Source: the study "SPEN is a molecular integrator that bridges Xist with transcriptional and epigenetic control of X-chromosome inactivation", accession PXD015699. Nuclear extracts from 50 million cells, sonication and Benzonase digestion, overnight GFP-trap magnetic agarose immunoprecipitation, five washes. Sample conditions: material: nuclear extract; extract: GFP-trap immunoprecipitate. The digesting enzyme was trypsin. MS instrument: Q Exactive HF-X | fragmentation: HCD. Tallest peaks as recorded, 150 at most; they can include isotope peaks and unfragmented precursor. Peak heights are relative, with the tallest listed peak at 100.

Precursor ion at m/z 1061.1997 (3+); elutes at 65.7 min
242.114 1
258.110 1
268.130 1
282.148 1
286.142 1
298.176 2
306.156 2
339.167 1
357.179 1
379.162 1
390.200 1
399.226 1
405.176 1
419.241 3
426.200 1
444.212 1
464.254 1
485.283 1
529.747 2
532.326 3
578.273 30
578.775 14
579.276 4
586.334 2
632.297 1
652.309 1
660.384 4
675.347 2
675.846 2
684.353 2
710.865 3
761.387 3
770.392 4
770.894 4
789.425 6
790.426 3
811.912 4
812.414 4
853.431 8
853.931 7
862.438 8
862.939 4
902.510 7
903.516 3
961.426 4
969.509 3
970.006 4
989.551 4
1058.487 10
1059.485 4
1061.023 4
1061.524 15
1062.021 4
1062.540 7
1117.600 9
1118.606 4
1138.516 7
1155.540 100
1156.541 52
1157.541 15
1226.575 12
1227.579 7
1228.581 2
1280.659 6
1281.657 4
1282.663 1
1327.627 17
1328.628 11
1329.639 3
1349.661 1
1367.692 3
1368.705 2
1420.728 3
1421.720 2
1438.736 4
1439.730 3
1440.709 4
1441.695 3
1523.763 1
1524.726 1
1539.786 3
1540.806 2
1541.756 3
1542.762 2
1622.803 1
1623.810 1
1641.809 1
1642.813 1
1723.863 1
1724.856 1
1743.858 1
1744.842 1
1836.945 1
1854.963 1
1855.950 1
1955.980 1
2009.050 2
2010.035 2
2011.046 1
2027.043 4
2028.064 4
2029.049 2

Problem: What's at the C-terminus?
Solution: Lysine, i.e. K.

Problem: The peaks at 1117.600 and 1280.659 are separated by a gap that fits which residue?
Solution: The gap is 163.059, which matches tyrosine (Y), residue mass 163.063.

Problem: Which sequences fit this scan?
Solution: PAHILQEISGAYSATTTITAPPSGGQQNGGEK 99%

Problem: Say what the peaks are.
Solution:
internal PSG: 242.114
internal QE: 258.110
b3+: 306.156
internal PPSG: 339.167
internal SGAY: 379.162
y4+: 390.200
b4+: 419.241
y11++: 529.747
b5+: 532.326
y12++: 578.273
y12++ iso1: 578.775
y12++ iso2: 579.276
y6+: 632.297
b6+: 660.384
b13-H2O++: 675.347
b13-H2O++ iso1: 675.846
b13++: 684.353
b14-H2O++: 710.865
b15-H2O++: 761.387
b15++: 770.392
b15++ iso1: 770.894
b7+: 789.425
b7+ iso1: 790.426
b16-H2O++: 811.912
b16-H2O++ iso1: 812.414
b17-H2O++: 862.438
b17-H2O++ iso1: 862.939
b8+: 902.510
b8+ iso1: 903.516
y10+: 961.426
b19-H2O++: 969.509
b19-H2O++ iso1: 970.006
b9+: 989.551
y11+: 1058.487
y11+ iso1: 1059.485
b11+: 1117.600
b11+ iso1: 1118.606
y12-NH3+: 1138.516
y12+: 1155.540
y12+ iso1: 1156.541
y12+ iso2: 1157.541
y13+: 1226.575
y13+ iso1: 1227.579
y13+ iso2: 1228.581
b12+: 1280.659
b12+ iso1: 1281.657
b12+ iso2: 1282.663
y14+: 1327.627
y14+ iso1: 1328.628
y14+ iso2: 1329.639
b13+: 1367.692
b13+ iso1: 1368.705
b14-H2O+: 1420.728
b14-H2O+ iso1: 1421.720
b14+: 1438.736
b14+ iso1: 1439.730
y15+: 1440.709
y16-H2O+: 1523.763
y16-NH3+: 1524.726
b15+: 1539.786
y16+: 1541.756
y16+ iso1: 1542.762
b16-H2O+: 1622.803
b16-NH3+: 1623.810
y17+: 1642.813
b17-H2O+: 1723.863
b17-H2O+ iso1: 1724.856
y18+: 1743.858
b18-H2O+: 1836.945
b18+: 1854.963
b20-H2O+: 2009.050
b20+: 2027.043

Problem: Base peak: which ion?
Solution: Assignment for m/z 1155.540: y12+, i.e. the last 12 residues (PPSGGQQNGGEK), charge 1+.